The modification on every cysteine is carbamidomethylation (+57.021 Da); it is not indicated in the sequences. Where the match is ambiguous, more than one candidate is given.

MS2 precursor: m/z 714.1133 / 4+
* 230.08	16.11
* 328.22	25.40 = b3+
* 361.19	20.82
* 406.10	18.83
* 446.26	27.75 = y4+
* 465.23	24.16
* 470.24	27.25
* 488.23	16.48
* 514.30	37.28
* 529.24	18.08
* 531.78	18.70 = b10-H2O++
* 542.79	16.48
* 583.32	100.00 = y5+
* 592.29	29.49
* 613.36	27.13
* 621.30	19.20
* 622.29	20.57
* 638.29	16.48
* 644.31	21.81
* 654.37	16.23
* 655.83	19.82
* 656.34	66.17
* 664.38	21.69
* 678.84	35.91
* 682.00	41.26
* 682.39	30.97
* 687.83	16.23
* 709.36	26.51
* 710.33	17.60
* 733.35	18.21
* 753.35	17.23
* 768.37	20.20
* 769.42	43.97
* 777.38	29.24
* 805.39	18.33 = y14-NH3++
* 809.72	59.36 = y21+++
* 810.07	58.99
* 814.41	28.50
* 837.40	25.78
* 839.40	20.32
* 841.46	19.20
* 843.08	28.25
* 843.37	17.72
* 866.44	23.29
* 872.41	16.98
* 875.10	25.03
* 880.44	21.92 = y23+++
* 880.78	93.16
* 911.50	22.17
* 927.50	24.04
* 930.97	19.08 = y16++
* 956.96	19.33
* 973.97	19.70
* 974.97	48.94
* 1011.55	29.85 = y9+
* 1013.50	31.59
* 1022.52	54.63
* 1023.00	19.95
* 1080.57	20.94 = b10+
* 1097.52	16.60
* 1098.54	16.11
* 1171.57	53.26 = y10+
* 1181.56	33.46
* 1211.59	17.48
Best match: TLLVVSHDQSFLDNICTDVIHLDAK
P(correct): 0.90
Alternatives: n/a
Formula: C125H201N33O41S
Share of listed intensity explained: 22%
Bonds covered: 9 of 24
Observed mass: 2852.424 Da
Order taken from the database: T1-L2, V5-Q9, F11-I15, T17-I20, L22-K25

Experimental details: The sample material stems from Adineta vaga. Protein cleavage by trypsin. For these measurements the instrument was timsTOF Pro.